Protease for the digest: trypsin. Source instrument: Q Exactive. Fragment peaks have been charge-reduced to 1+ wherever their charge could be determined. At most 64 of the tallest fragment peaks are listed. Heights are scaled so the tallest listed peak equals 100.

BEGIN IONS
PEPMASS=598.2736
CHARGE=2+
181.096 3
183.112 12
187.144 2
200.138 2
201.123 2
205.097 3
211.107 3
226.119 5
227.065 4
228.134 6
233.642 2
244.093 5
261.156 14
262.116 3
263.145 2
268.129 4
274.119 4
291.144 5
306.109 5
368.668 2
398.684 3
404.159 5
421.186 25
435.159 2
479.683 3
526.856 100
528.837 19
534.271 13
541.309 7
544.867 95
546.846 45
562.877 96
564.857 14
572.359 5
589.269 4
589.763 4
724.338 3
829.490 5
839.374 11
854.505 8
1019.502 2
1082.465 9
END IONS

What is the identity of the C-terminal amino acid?
Lysine, symbol K.

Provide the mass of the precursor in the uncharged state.
The m/z less the proton mass (1.00728), all multiplied by 2, is 1194.533 Da.

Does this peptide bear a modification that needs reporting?
Yes, the peptide is modified: oxidation to kynurenine on W5 and carbamidomethylation on C7.

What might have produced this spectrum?
INEDW(kyn)LC(cam)NK [90%]

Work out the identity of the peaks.
| m/z | ion |
|---|---|
| 200.138 | a2 |
| 211.107 | b2-NH3 |
| 228.134 | b2 |
| 261.156 | y2 |
| 404.159 | y3-NH3 |
| 421.186 | y3 |
| 534.271 | y4 |
| 589.269 | parent-H2O++ |
| 589.763 | parent-NH3++ |
| 724.338 | y5 |
| 839.374 | y6 |
| 1082.465 | y8 |

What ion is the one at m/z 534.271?
The signal at m/z 534.271 is annotated y4: the last 4 residues (LCNK), charge 1+.

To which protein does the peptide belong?
RNA-binding protein 10 (RBM10, P98175), residues 213 to 221.

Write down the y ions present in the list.
y2, y3, y4, y5, y6 and y8.